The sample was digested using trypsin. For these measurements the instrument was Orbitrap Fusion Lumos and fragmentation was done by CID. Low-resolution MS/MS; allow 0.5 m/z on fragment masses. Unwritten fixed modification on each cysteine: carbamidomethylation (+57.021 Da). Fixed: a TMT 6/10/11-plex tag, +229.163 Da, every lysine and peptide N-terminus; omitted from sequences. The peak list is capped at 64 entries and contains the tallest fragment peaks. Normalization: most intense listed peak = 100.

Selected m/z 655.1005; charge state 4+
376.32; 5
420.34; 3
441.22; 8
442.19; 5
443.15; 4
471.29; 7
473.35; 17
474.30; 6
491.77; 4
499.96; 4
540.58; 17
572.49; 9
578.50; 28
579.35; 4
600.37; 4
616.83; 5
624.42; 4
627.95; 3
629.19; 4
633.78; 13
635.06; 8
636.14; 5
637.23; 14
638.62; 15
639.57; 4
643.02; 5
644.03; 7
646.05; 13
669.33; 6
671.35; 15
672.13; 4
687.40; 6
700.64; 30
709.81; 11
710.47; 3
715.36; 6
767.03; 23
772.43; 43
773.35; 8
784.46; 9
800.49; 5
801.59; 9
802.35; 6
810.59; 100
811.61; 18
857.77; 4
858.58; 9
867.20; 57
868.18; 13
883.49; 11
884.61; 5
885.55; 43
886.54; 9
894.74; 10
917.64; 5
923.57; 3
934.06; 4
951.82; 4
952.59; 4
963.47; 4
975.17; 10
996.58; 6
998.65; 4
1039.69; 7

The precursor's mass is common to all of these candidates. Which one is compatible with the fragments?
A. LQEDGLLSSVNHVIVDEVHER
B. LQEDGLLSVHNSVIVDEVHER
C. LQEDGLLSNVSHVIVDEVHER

C
Matched ions (b and y): 26 for A, 25 for B and 28 for C.

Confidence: secure
Interpreted peaks: 441.22 [y3], 669.33 [y5], 784.46 [y6], 883.49 [y7], 996.58 [y8], 616.83 [y10^2], 709.81 [y12^2], 767.03 [y13^2], 810.59 [y14^2], 867.20 [y15^2], 578.50 [y15^3], 923.57 [y16^2], 635.06 [y17^3], 471.29 [b2], 600.37 [b3], 715.36 [b4], 772.43 [b5], 885.55 [b6], 998.65 [b7], 917.64 [b15^2], 975.17 [b16^2], 1039.69 [b17^2], 801.59 [y14-H2O^2], 572.49 [a3 or y15-H2O^3], 773.35 [b5 M+1], 884.61 [y7 M+1], 886.54 [b6 M+1]